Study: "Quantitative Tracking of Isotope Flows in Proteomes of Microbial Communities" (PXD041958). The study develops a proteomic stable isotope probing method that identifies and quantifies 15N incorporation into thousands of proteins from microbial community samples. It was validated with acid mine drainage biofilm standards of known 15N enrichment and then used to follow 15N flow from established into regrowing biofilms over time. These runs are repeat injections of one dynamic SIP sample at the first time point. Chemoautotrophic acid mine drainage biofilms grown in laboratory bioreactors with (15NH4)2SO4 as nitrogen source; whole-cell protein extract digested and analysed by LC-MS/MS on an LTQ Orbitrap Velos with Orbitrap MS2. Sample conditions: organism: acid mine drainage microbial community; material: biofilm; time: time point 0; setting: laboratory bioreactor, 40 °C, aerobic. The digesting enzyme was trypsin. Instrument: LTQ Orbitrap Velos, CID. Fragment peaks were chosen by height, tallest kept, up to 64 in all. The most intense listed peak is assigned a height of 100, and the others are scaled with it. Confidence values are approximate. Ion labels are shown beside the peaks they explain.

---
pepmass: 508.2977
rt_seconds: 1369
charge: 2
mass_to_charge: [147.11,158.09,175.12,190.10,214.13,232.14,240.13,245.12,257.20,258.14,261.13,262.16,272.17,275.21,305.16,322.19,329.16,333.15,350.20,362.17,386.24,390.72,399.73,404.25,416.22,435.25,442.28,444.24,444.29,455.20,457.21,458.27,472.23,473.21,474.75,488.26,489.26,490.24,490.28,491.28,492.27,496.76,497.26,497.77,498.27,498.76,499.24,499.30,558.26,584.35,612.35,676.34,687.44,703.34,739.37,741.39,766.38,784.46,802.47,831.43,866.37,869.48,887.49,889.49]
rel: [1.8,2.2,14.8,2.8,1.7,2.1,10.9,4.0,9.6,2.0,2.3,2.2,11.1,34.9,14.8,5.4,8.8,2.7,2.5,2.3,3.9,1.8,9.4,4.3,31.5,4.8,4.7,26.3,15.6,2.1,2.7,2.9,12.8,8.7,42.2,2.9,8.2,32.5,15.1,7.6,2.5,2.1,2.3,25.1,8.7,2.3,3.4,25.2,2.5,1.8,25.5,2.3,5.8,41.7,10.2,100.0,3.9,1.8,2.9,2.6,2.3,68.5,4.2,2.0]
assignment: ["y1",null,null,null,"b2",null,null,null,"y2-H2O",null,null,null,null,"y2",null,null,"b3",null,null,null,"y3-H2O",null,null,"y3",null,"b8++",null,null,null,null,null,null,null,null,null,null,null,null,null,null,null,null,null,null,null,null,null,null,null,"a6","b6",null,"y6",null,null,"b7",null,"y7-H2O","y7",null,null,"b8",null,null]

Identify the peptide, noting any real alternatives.
GRN(deam)AVIEKK
Conf.: 98%
Alternative assignments: nothing close

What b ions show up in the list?
b2, b3, b6, b7 and b8.

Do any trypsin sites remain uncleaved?
Yes, 2; the enzyme did not cut after R2 and K8.

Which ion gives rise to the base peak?
Identity of m/z 741.39: b7 - the first 7 residues (GRNAVIE), charge 1+.

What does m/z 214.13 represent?
The peak at m/z 214.13 comes from b2, that is, the first 2 residues (GR), charge 1+.